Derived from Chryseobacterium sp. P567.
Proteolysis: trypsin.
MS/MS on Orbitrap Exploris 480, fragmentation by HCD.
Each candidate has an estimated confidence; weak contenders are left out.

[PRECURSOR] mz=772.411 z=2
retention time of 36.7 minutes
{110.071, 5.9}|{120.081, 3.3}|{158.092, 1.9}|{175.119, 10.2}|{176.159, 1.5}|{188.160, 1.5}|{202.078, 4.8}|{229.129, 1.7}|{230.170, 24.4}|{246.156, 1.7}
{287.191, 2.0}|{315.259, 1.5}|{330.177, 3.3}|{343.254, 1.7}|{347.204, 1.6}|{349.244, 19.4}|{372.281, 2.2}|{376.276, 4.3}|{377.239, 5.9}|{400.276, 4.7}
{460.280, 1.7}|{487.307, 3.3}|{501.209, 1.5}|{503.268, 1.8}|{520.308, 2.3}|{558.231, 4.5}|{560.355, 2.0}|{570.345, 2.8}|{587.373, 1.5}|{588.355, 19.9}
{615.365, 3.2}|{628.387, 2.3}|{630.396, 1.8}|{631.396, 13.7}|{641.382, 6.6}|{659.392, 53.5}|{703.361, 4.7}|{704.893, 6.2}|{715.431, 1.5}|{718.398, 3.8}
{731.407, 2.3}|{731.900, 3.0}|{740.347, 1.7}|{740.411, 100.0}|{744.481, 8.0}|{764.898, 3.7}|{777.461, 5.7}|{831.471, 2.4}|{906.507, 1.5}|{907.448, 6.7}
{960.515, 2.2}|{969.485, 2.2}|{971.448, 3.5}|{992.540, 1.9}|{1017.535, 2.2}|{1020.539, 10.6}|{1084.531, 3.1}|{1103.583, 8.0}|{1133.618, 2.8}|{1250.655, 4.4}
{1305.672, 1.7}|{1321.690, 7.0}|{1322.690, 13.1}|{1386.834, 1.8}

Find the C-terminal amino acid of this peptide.
Residue: arginine (R).

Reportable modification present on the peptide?
Yes. On the peptide: a TMT 6/10/11-plex tag on the N-terminus and oxidation on M2.

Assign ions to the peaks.
175.12: y1 +R
246.16: y2 +A
347.20: y3 +T
287.19: y5^2+ +LI
630.40: y6 +G
777.46: y7 +F
906.51: y8 +E
1020.54: y9 +N
377.24: b1 +(tmt)-F
971.45: b6
1084.53: b7 +L
158.09: y1-NH3
229.13: y2-NH3
330.18: y3-NH3
1103.58: y10-CH4SO
703.36: b4-CH4SO
907.45: b6-CH4SO
1133.62: b8-CH4SO
349.24: a1
740.41: prec-CH4SO^2+
120.08: imm(F)
230.17: tag ion

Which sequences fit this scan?
1. (tmt)-FM(ox)NEFGLITAR (99%)

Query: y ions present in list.
y1, y2, y3, y5, y6, y7, y8 and y9.

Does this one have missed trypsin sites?
Zero missed sites.

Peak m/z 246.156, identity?
The peak at m/z 246.156 is assigned to y2, which represents the last 2 residues (AR), charge 1+.